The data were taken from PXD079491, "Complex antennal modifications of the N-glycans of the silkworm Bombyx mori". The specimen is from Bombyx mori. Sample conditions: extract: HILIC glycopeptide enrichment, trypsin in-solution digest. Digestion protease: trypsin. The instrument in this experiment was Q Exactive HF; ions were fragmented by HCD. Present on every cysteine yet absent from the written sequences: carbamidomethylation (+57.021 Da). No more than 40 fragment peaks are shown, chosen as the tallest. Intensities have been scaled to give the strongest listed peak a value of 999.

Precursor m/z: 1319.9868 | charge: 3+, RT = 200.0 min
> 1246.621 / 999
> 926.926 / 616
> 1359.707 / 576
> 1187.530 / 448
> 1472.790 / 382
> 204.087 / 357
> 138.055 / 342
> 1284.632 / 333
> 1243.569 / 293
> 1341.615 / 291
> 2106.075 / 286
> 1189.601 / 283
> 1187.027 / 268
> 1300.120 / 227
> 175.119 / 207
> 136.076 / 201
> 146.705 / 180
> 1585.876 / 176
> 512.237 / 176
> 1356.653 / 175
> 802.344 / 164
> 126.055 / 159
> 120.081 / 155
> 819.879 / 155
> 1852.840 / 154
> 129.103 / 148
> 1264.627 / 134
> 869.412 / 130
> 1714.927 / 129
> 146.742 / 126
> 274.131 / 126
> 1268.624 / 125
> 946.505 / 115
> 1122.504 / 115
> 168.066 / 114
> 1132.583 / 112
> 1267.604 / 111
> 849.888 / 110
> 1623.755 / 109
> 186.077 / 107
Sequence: GPHNCHVSLTTHPAEVDPMYEIIIGGWENTQSVIR, 0.90
Calculated mass: 3956.8938 Da
Precursor mass error: +11.3 ppm
Intensity explained: 74%
Bond coverage: 15 of 34
Taxon: Bombyx mori
Observed mass: 3956.939 Da
Interpreted peaks:
- 175.119: y1
- 946.505: y8
- 1132.583: y9
- 1189.601: y10
- 1246.621: y11
- 1359.707: y12
- 1472.790: y13
- 1585.876: y14
- 1714.927: y15
- 2106.075: y18
- 1268.624: y33+++
- 802.344: b7
- 1341.615: b12
- 819.879: b15++
- 869.412: b16++
- 1852.840: b17
- 926.926: b17++
- 1122.504: b20++
- 1187.027: b21++
- 1243.569: b22++
- 1300.120: b23++
- 1356.653: b24++
- 274.131: b3-H2O
- 1187.530: b11-NH3
- 512.237: int PAEVD
- 136.076: Imm-Y